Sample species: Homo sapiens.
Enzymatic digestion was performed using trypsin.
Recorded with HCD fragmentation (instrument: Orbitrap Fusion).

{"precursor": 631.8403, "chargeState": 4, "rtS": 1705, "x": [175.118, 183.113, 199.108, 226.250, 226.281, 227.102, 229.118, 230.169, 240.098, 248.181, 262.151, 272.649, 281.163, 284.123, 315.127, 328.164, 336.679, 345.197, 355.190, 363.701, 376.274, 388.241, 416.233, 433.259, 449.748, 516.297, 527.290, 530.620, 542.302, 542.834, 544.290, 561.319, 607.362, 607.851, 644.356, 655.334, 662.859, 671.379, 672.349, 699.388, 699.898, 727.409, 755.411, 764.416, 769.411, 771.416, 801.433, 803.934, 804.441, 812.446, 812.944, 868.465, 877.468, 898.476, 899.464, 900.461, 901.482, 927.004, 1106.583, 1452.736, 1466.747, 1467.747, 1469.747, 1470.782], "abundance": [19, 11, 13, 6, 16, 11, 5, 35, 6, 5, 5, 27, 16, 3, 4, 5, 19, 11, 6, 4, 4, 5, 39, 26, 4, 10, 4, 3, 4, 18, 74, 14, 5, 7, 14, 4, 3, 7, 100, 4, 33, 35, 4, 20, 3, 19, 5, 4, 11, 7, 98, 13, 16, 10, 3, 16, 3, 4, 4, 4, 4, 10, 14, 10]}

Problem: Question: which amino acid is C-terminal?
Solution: Arginine [R].

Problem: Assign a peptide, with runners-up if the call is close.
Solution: (+229.16)-DAQQVEPEGQEK(+229.16)PSPATVR (prob. 99%)

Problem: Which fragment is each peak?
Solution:
672.349 b4
812.944 y13^2
544.290 b3
416.233 b2
230.169 intact tag
727.409 y7
699.898 y11^2
764.416 y12^2
175.118 y1
771.416 b5
542.834 y8^2
900.461 b6
877.468 y14^2
644.356 a4
199.108 internal EP-28
868.465 y14-18^2
227.102 internal EP
345.197 b1
804.441 y13-17^2
516.297 a3
898.476 internal PEGQEK(+229.16)
671.379 y10^2
607.362 y9^2
229.118 internal VE
388.241 a2
755.411 y12-18^2
315.127 internal EGQ
542.302 y13^3
803.934 y13-18^2
927.004 y15^2
284.123 internal PEG
899.464 b12^2